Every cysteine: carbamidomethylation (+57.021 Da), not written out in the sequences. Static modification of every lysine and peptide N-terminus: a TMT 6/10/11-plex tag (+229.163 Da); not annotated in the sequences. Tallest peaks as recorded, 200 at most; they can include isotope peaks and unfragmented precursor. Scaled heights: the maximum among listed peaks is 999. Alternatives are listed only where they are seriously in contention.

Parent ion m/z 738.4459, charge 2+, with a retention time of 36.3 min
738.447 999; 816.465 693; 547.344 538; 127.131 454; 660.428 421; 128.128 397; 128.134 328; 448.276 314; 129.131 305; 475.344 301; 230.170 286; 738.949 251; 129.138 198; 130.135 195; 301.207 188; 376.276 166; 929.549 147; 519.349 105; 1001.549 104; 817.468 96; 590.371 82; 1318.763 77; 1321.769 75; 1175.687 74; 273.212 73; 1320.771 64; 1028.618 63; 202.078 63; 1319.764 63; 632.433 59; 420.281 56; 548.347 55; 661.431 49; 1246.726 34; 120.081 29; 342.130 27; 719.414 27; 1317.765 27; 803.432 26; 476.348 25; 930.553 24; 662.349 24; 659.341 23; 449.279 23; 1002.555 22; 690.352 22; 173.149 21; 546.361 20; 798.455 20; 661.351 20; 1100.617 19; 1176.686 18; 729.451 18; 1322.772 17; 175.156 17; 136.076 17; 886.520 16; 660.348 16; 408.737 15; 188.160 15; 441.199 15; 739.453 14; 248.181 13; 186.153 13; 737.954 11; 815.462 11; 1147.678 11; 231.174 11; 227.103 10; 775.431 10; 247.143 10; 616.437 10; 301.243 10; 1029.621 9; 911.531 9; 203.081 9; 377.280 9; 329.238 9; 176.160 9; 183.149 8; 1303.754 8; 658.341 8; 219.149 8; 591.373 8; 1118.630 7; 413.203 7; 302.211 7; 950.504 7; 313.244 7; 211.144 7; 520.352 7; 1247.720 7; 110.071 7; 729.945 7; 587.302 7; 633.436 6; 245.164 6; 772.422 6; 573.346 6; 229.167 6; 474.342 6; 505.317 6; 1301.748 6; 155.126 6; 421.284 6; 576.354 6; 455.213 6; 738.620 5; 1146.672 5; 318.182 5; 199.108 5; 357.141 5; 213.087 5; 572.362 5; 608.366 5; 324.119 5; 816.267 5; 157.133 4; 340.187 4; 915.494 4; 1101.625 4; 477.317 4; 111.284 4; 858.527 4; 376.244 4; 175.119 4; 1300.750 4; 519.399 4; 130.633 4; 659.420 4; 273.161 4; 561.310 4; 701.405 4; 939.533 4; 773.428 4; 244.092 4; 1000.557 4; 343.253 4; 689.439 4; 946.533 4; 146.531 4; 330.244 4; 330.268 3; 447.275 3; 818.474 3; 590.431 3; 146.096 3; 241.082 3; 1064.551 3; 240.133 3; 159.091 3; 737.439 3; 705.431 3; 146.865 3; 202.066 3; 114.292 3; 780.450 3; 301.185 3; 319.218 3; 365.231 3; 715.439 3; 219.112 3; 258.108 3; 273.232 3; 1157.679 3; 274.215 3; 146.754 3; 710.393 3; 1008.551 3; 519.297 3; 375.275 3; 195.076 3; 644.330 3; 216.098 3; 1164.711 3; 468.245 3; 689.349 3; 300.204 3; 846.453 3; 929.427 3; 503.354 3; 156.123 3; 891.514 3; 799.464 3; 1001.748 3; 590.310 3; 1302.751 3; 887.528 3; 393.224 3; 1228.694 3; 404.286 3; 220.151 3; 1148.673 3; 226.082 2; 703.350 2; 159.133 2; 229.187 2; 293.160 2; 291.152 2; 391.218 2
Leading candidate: AFVIPEDVK
Estimated confidence: 99%
PTMs: only the fixed ones
Theoretical neutral mass: 1474.8801 Da
Explained intensity: 87%
Cleavages seen: 8 of 8
Measured neutral mass: 1474.877 Da
Assignments:
imm(F)	120.081
reporter	127.131
reporter	128.128
reporter	128.134
reporter	129.131
reporter	129.138
reporter	130.135
internal IP-28	183.149
internal PE-28	199.108
internal IP	211.144
internal FV-28	219.149
internal FV-28 isotope	220.151
internal PE	227.103
intact tag	230.170
intact tag isotope	231.174
internal FV	247.143
a1	273.212
a1 isotope	274.215
b1	301.207
b1 isotope	302.211
internal PED-18	324.119
internal IPE	340.187
internal PED	342.130
y1	376.276
y1 isotope	377.280
y5^2+	408.737
a2	420.281
a2 isotope	421.284
internal PEDV	441.199
b2	448.276
b2 isotope	449.279
internal IPED	455.213
y2	475.344
y2 isotope	476.348
a3	519.349
a3 isotope	520.352
b3	547.344
b3 isotope	548.347
y3-18	572.362
y3-17	573.346
y3	590.371
y3 isotope	591.373
a4	632.433
a4 isotope	633.436
b4	660.428
b4 isotope	661.431
y4-18	701.405
y4	719.414
precursor^2+	738.447
precursor^2+ isotope	738.949
precursor^2+ 2nd isotope	739.453
y5-18	798.455
y5-18 isotope	799.464
y5	816.465
y5 isotope	817.468
y5 2nd isotope	818.474
a6	858.527
b6	886.520
b6 isotope	887.528
y6-18	911.531
y6	929.549
y6 isotope	930.553
b7	1001.549
b7 isotope	1002.555
y7	1028.618
y7 isotope	1029.621
b8	1100.617
b8 isotope	1101.625
y8-18	1157.679
y8	1175.687
y8 isotope	1176.686

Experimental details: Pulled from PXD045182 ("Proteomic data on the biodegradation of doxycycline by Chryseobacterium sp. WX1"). Material from Chryseobacterium sp. P567 was analysed. Experimental condition: strain: WX1; material: cells; time: 24 h; medium: doxycycline degradation medium. Digestion: trypsin. Fragmentation was carried out by HCD, with Orbitrap Exploris 480 as the instrument.